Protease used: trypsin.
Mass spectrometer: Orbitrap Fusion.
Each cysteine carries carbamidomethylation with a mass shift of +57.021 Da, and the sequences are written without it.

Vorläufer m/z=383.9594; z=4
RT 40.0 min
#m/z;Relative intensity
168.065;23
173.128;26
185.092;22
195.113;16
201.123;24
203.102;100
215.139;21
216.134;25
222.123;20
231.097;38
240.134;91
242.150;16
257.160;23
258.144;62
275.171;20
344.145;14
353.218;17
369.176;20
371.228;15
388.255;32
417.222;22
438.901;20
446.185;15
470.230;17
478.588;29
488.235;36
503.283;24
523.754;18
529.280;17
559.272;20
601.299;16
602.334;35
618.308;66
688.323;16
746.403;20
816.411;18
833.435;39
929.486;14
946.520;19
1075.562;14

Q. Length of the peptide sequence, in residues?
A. The peptide is 13 residues long.

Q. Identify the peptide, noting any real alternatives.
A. VTEKEISKDDLQK 0.99

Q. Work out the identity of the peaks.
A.
mz,ion
173.128,a2
201.123,b2
203.102,internal-TE-CO
216.134,internal-SK
231.097,internal-TE
242.150,internal-LQ
257.160,y2-H2O
258.144,y2-NH3
275.171,y2
344.145,internal-DDL
371.228,y3-NH3
388.255,y3
417.222,y7 2+
446.185,internal-SKDD
478.588,y12 3+
488.235,internal-TEKE
503.283,y4
529.280,y9-H2O 2+
602.334,y10 2+
618.308,y5
746.403,y6
816.411,y7-NH3
833.435,y7
929.486,y8-NH3
946.520,y8
1075.562,y9

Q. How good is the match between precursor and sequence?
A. The error is -0.6 ppm, given a calculated m/z of 383.9596.

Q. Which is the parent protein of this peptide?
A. Trigger factor (tig, Q5LR43, Ruegeria pomeroyi), residues 423 to 435.

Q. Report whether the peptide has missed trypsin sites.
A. The missed-cleavage count is 2, with no cut after K4 and K8.